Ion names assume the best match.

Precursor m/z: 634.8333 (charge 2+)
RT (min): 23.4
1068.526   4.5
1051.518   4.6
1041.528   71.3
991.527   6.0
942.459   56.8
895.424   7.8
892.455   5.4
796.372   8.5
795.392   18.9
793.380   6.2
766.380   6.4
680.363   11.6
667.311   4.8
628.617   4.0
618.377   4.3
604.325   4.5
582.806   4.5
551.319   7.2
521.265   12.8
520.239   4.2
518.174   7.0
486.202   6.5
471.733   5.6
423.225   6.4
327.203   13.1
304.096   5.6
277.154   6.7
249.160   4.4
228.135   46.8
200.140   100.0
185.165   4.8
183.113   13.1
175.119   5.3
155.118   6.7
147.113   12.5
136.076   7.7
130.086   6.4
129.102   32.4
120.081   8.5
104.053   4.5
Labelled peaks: y1+ +K at 147.113, y3+ +FE at 423.225, y4+ +K at 551.319, y5+ +E at 680.363, y6+ +D at 795.392, y7+ +F at 942.459, y7++ at 471.733, y8+ +V at 1041.528, y8++ at 521.265, b2+ +NI at 228.135, b3+ +V at 327.203, y1-H2O+ at 129.102, y1-NH3+ at 130.086, a2+ at 200.140, internal-FDEK at 520.239, imm F at 120.081
Suggested sequence: NIVFDEKFEK
Posterior probability: 99%
Mods: none
Calculated monoisotopic mass: 1267.6449 Da
Explained intensity: 74%
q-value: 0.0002
Protein: N(4)-bis(aminopropyl)spermidine synthase C-terminal domain-containing protein (MMP1657, Q6LWQ1)
Position in protein: 119-128
Taxon: Methanococcus maripaludis

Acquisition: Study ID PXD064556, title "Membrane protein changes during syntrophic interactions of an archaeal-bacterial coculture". Organisms in this study: Nitratidesulfovibrio vulgaris str. Hildenborough and Methanococcus maripaludis S2. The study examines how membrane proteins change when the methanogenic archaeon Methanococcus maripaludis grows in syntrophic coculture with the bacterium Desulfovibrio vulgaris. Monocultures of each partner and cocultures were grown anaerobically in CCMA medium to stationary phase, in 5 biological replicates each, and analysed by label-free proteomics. Experimental condition: treatment: monoculture; material: whole cells; medium: CCMA medium, anaerobic, 37 °C; time: stationary phase. The sample was digested using trypsin. Fragmentation by HCD; spectra measured on Orbitrap Exploris 480.